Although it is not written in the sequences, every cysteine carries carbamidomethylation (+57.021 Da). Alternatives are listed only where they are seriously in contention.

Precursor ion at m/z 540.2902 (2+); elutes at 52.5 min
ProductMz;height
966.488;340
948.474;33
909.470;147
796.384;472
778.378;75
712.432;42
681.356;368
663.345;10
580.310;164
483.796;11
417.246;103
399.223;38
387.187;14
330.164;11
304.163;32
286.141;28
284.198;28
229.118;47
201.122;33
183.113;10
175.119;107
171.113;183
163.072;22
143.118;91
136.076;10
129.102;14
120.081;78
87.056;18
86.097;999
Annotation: 175.119 is y1, 304.163 is y2, 417.246 is y3, 580.310 is y4, 681.356 is y5, 796.384 is y6, 909.470 is y7, 966.488 is y8, 171.113 is b2, 284.198 is b3, 399.223 is b4, 778.378 is y6-H2O, 948.474 is y8-H2O, 143.118 is a2, 201.122 is LD-CO internal, 229.118 is LD internal, 286.141 is GLD internal, 330.164 is LDT internal, 387.187 is GLDT internal, 86.097 is imm L/I, 136.076 is imm Y
Possible peptides:
1. LGLDTYLER - secure
Formula: C48H78N12O16
Monoisotopic mass: 1078.5659 Da
Precursor mass error: -0.0 ppm
Backbone bonds with an ion: 8 of 8
Taxon: Sordaria macrospora
Stretches of unproven order: none

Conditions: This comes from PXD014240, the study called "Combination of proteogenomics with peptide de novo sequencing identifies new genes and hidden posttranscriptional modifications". organism=Sordaria macrospora. Recorded for this sample: strain: R19027 (wild type); genotype: wild type; genome: PRJNA391581; material: mycelium; time: 7 days; medium: BMM liquid medium; method: trypsin digestion, pH 8. Digest: trypsin.